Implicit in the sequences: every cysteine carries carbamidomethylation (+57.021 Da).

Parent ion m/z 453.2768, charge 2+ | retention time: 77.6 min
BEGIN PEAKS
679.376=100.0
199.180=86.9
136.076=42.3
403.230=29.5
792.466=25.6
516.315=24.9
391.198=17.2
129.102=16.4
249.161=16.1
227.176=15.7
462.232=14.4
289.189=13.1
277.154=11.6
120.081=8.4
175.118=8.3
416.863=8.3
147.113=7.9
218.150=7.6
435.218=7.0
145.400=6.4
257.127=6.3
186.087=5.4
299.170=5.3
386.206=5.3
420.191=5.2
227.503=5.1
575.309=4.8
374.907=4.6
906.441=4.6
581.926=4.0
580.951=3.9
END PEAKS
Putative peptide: LLYINAAK - 0.99
PTMs: none; Monoisotopic mass: 904.5382 Da; Share of listed intensity explained: 87%; Backbone bonds with an ion: 7 of 7; Protein's organism: Saccharomyces cerevisiae; Stretches of unproven order: none
Marked peaks: 679.376 [y6], 199.180 [a2], 136.076 [imm Y], 403.230 [y4], 792.466 [y7], 516.315 [y5], 391.198 [internal-YIN], 129.102 [y1-H2O], 249.161 [internal-LY-CO], 227.176 [b2], 462.232 [internal-YINA], 289.189 [y3], 277.154 [internal-LY], 147.113 [y1], 218.150 [y2], 257.127 [internal-NAA], 186.087 [internal-NA], 299.170 [internal-INA], 386.206 [y4-NH3]

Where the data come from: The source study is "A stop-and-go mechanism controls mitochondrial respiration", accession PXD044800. The sample under study is from Saccharomyces cerevisiae. Sample details: material: mitochondria. Enzymatic digestion was performed using trypsin. Instrument | Orbitrap Exploris 480.